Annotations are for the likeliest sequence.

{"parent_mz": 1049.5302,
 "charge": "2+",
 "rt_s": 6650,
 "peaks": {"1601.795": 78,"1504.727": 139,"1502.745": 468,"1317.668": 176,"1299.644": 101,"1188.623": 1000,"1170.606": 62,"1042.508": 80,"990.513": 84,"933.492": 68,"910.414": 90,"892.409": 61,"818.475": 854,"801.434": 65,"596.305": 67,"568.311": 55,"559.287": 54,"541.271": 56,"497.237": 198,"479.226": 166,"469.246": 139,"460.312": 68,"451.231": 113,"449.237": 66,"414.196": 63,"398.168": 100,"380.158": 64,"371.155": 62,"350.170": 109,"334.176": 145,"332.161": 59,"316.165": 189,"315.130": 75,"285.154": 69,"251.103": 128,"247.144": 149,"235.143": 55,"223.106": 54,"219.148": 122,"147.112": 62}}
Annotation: 147.112 = y1 +K | 460.312 = y4 +SII | 818.475 = y7 +PFN | 933.492 = y8 +D | 990.513 = y9 +G | 1188.623 = y11 +PT | 1317.668 = y12 +E | 1502.745 = y14 +GQ | 1601.795 = y15 +V | 247.144 = b2 +VF | 334.176 = b3 +S | 497.237 = b4 +Y | 596.305 = b5 +V | 1170.606 = y11-H2O | 1299.644 = y12-H2O | 316.165 = b3-H2O | 479.226 = b4-H2O | 892.409 = b8-H2O | 219.148 = a2 | 469.246 = a4 | 568.311 = a5 | 223.106 = int. SY-CO | 251.103 = int. SY | 285.154 = int. VGQ | 315.130 = int. GQE | 332.161 = int. SYV-H2O | 350.170 = int. SYV | 371.155 = int. PTGD | 380.158 = int. FSY-H2O | 398.168 = int. FSY | 414.196 = int. VGQE | 559.287 = int. PFNSI
Likeliest peptide: VFSYVGQEPTGDPFNSIIK (99%)
Formula: C97H144N22O30; Calculated monoisotopic mass: 2097.0419 Da; Backbone bonds with an ion: 11 of 18; Protein: Glutaminase (glsA, A0ABM5LVY8)

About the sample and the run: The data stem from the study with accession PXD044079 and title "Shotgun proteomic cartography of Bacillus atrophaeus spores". Species of origin: Bacillus atrophaeus ATCC 9372. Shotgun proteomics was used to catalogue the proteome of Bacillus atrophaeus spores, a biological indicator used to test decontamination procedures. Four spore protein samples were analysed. The sample: strain: ATCC 9372; material: spores; extract: SDS-PAGE single band, trypsin digest. Digestion: trypsin. The data come from Q Exactive HF.